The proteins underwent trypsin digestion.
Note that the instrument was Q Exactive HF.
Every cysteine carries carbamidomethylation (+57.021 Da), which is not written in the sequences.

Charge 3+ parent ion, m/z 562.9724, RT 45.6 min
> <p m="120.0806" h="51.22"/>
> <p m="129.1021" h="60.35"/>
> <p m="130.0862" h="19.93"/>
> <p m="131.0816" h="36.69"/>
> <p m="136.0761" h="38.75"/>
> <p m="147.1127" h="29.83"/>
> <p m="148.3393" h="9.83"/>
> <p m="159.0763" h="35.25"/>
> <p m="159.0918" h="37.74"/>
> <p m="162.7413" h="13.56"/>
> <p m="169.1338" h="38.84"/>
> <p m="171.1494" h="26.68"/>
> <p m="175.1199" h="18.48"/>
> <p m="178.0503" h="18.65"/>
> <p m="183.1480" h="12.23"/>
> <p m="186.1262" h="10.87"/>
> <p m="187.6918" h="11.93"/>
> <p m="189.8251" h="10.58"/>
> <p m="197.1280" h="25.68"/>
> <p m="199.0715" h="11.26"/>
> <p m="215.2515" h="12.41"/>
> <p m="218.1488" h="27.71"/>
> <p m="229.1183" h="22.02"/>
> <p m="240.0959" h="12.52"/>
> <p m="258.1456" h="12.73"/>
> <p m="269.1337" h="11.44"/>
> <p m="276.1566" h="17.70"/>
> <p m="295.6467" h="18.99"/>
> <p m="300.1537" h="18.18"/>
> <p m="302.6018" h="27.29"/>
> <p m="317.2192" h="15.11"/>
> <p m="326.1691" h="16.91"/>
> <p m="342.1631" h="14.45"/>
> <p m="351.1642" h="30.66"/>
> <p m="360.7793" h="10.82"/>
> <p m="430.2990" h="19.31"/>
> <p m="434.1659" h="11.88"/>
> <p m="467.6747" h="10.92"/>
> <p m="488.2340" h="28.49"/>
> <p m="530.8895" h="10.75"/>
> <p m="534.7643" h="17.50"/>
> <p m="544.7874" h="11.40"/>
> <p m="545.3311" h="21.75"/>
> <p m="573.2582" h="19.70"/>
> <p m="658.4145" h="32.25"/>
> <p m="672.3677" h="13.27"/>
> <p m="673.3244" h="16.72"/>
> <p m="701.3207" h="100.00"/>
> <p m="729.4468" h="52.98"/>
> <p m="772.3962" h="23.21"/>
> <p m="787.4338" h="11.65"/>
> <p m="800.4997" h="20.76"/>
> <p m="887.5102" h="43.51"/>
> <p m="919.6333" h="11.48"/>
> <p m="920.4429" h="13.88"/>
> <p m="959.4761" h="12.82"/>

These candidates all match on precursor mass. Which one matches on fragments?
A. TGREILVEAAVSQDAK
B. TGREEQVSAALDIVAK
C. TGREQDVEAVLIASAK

Answer: B

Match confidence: 99%
Assigned peaks:
| m/z | ion |
|---|---|
| 701.3207 | b6 |
| 129.1021 | y1-H2O |
| 729.4468 | y7 |
| 887.5102 | y9 |
| 131.0816 | a2 |
| 159.0763 | b2 |
| 658.4145 | y6 |
| 351.1642 | b6^2+ |
| 147.1127 | y1 |
| 218.1488 | y2 |
| 229.1183 | int(LD) |
| 545.3311 | y5 |
| 800.4997 | y8 |
| 130.0862 | y1-NH3 |
| 573.2582 | b5 |
| 430.2990 | y4 |
| 300.1537 | int(ALD) |
| 673.3244 | a6 |
| 317.2192 | y3 |
| 342.1631 | b6-H2O^2+ |
| 258.1456 | int(VSA) |